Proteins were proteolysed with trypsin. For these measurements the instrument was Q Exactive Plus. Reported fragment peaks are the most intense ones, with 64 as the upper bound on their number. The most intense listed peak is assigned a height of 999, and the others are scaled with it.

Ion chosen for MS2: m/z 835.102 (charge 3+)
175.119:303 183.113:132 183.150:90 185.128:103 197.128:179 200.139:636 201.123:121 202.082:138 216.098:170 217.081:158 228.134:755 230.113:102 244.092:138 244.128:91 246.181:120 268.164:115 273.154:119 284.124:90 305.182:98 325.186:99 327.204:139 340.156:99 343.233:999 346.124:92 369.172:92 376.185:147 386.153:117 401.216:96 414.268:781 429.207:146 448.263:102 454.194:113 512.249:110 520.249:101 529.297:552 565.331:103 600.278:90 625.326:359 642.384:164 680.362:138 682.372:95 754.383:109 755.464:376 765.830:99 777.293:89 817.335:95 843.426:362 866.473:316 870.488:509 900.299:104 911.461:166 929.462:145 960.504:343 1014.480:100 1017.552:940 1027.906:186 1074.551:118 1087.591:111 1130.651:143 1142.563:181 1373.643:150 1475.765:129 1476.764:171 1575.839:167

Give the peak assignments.
* 183.113 = int IS-H2O
* 197.128 = int PV
* 200.139 = int QV-CO
* 201.123 = int IS
* 202.082 = b3
* 217.081 = int SE
* 228.134 = int QV
* 230.113 = int GAT
* 246.181 = y2
* 268.164 = int APV
* 284.124 = int DAP
* 340.156 = b5-H2O
* 343.233 = y3
* 346.124 = int SEE
* 376.185 = int LFD
* 401.216 = a6
* 414.268 = y4
* 429.207 = b6
* 512.249 = b7-H2O
* 529.297 = y5
* 625.326 = b8-H2O
* 642.384 = y6
* 755.464 = y7
* 843.426 = y15-NH3²⁺
* 870.488 = y8
* 911.461 = b11-H2O
* 929.462 = b11
* 1017.552 = y9
* 1130.651 = y10
* 1373.643 = b15
* 1475.765 = y13
* 1476.764 = y13+i

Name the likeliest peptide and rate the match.
SGGVGATISAQVSEELFDLLDAPVK 99%

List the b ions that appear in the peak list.
b3, b6, b11 and b15.